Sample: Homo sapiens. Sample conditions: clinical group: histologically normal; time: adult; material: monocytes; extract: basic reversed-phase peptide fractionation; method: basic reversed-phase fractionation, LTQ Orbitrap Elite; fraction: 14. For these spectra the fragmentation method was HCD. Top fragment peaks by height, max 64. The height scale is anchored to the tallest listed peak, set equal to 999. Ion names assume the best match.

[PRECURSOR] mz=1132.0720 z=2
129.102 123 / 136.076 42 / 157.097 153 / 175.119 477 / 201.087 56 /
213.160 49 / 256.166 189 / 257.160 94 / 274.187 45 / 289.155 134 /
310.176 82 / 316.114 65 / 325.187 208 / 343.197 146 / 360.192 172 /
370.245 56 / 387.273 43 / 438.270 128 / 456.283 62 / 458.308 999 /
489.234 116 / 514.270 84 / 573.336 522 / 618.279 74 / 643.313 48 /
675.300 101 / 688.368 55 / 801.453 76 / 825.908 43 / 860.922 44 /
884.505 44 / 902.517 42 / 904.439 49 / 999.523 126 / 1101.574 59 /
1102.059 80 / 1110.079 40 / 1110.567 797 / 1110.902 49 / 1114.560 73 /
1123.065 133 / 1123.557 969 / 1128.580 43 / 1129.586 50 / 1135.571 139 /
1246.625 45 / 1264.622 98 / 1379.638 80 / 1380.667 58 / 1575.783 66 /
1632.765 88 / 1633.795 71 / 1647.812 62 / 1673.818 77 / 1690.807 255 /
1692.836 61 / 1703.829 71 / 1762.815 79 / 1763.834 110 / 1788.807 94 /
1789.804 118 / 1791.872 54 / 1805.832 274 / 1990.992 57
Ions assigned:
175.119 → y1 +R
274.187 → y2 +V
387.273 → y3 +L
458.308 → y4 +A
573.336 → y5 +D
688.368 → y6 +D
801.453 → y7 +L
1135.571 → y10 +GNY
1264.622 → y11 +E
1379.638 → y12 +D
860.922 → y16(2+)
904.439 → y17(2+) +S
157.097 → b1 +(+43.01)-L
256.166 → b2 +V
343.197 → b3 +S
456.283 → b4 +L
884.505 → b9
999.523 → b10 +D
1128.580 → b11 +E
1575.783 → b15
1690.807 → b16 +D
1805.832 → b17 +D
257.160 → y2-17
370.245 → y3-17
1246.625 → y11-18
1632.765 → y15-17
325.187 → b3-18
438.270 → b4-18
1110.567 → b11-18
1788.807 → b17-17
129.102 → a1
1123.065 → parent-18(2+)
1123.557 → parent-17(2+)
213.160 → int(LV)
136.076 → imm. Y
1129.586 → b11+i
1789.804 → b17-17+i
Ranking:
1) (+43.01)-LVSLSAGGRDEGNYLDDALVR (almost certain, 99%)
Monoisotopic mass: 2262.1240 Da; Precursor mass error: +2.4 ppm; Intensity explained: 78%; Source protein: Annexin A4 (ANXA4, P09525); Residues: 152-172; Protein's organism: Homo sapiens; Precursor neutral mass: 2262.129 Da